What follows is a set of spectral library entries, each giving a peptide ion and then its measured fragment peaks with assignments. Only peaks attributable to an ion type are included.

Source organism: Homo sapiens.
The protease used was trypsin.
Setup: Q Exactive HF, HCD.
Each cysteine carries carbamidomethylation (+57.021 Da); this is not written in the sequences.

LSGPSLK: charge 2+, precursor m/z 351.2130
129.1022 , 42 "y1-H2O"
130.0869 , 32 "y1-NH3"
147.1128 , 51 "y1"
173.1285 , 25 "a2"
201.1232 , 17 "b2"
240.1340 , 12 "b3-H2O"
242.1134 , 12 "SGP internal"
258.1451 , 32 "b3"
260.1966 , 14 "y2"
347.2318 , 7 "y3"
444.2846 , 19 "y4"
501.3028 , 47 "y5"
570.3245 , 8 "y6-H2O"
588.3342 , 100 "y6"
P(correct): 0.99